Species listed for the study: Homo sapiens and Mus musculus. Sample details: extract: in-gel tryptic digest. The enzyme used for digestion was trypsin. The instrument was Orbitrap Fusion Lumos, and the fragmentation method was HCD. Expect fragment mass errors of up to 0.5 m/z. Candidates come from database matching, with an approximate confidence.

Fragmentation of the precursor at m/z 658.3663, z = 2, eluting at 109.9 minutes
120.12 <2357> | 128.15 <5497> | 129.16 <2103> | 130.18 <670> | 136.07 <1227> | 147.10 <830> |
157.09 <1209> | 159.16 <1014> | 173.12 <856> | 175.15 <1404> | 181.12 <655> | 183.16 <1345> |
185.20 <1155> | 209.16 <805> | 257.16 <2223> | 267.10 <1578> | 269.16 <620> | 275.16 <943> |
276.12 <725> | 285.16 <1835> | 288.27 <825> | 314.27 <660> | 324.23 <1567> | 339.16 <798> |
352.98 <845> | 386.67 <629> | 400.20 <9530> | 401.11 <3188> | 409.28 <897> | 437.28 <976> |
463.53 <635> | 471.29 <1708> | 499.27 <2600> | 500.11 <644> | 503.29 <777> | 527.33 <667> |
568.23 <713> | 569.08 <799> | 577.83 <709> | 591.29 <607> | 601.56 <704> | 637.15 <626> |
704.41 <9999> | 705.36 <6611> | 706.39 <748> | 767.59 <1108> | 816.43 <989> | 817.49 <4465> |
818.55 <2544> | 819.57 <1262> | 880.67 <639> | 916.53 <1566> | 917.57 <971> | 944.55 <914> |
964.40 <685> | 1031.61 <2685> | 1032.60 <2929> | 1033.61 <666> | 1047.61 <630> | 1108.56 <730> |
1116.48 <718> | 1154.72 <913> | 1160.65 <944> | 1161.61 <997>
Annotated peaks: y1 +R (175.15), y6 (704.41), y6^2+ (352.98), y7 +L (817.49), y7^2+ (409.28), y8 +V (916.53), y9 +D (1031.61), y10 +E (1160.65), b2 +[Acetyl]-LE (285.16), b3 +D (400.20), b4 +V (499.27), y1-18 (157.09), b2-18 (267.10), a1 (128.15), a2 (257.16), a4 (471.29), immonium F (120.12), b3 iso1 (401.11), b4 iso1 (500.11), y7 iso1 (818.55), y8 iso1 (917.57)
Peptide call: [Acetyl]-LEDVLPLAFTR
Estimated probability: 0.80
Precursor neutral mass: 1314.718 Da